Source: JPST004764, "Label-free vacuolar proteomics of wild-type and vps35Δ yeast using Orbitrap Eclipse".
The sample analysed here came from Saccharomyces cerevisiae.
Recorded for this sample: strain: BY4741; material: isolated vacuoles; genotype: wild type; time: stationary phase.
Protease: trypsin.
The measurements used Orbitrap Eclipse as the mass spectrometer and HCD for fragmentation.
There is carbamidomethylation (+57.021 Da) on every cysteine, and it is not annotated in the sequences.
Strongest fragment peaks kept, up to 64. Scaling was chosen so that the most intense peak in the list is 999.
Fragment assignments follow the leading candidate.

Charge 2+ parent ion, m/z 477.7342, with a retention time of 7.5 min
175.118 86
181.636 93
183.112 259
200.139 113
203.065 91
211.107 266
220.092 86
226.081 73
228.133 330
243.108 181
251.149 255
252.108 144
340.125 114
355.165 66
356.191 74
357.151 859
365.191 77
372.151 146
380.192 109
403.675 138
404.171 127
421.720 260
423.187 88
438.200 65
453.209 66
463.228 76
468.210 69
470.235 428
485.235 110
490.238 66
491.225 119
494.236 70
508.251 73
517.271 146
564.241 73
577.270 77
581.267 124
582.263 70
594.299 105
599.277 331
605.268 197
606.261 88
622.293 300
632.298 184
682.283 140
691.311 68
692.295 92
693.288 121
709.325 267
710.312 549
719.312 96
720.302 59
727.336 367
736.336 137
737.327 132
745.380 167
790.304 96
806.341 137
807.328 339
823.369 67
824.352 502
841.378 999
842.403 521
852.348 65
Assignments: a(2) = 200.139, y(2)-NH3 = 203.065, b(2)-NH3 = 211.107, y(2) = 220.092, b(2) = 228.133, internal NQ = 243.108, internal LH = 251.149, internal HN = 252.108, y(3)-NH3 = 340.125, y(6)-H2O²⁺ = 355.165, b(3) = 356.191, y(3) = 357.151, internal LHN = 365.191, internal NQE = 372.151, internal ELH = 380.192, y(4)-NH3 = 453.209, b(4)-NH3 = 468.210, y(4) = 470.235, b(4) = 485.235, internal ELHN = 494.236, internal QELH = 508.251, y(5)-H2O = 581.267, y(5) = 599.277, y(6)-H2O = 709.325, y(6)-NH3 = 710.312, y(6) = 727.336, y(7)-H2O = 823.369, y(7)-NH3 = 824.352, y(7) = 841.378
Best candidate: INQELHNS
Certainty: 0.99
Modifications: none
Formula: C39H63N13O15
Calculated mass: 953.4567 Da
Error: -2.9 ppm
Share of listed intensity explained: 59%
Cleavages seen: 6 of 7
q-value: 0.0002
Observed mass: 953.454 Da
Residues the ladder does not order: N7-S8